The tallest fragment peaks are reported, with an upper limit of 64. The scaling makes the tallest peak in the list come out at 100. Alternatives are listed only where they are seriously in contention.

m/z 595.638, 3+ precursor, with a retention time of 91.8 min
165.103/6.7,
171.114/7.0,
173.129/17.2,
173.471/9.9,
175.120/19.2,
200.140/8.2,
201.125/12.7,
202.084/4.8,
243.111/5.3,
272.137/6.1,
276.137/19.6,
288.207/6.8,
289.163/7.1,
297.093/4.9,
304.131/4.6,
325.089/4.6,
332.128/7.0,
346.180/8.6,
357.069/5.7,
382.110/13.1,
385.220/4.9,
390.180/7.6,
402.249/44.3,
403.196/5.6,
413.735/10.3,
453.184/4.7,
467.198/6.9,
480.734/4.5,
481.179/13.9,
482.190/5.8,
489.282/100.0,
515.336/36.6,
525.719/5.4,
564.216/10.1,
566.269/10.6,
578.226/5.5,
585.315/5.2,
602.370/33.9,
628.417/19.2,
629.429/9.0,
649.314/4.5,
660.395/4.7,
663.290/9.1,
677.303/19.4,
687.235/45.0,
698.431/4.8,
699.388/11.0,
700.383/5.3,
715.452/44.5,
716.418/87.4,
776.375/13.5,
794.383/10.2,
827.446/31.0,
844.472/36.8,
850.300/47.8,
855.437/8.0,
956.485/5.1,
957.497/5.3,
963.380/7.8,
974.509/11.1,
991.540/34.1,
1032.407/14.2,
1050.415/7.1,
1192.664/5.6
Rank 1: IGC[Carboxymethyl]YVTVFQNISNLR
Confidence: 99%
Monoisotopic mass: 1783.8927 Da | Matched intensity: 60% | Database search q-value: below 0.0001 | From protein: Bridging integrator 2 (Bin2, D3Z6Q9) | Residues: 203-217 | Organism: Mus musculus | Neutral mass: 1783.892 Da | Residues the ladder does not order: I1-G2, Y4-V7
Fragment ions:
171.114  b2
173.129  int. VT-CO
175.120  y1
201.125  int. VT
202.084  int. SN
243.111  int. QN
276.137  int. FQ
288.207  y2
297.093  int. C[Carboxymethyl]Y-CO
304.131  a3
325.089  int. C[Carboxymethyl]Y
332.128  b3
382.110  int. GC[Carboxymethyl]Y
385.220  y3-NH3
390.180  int. FQN
402.249  y3
413.735  y7-H2O++
481.179  int. GC[Carboxymethyl]YV
489.282  y4
602.370  y5
677.303  b6-H2O
699.388  y6-NH3
716.418  y6
776.375  b7-H2O
794.383  b7
827.446  y7-NH3
844.472  y7
974.509  y8-NH3
991.540  y8

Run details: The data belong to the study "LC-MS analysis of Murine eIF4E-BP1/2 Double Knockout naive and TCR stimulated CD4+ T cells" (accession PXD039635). Sampled organism(s): Mus musculus. The sample: material: CD4+ T cells. The proteins were cleaved with trypsin. Instrument | Orbitrap Fusion.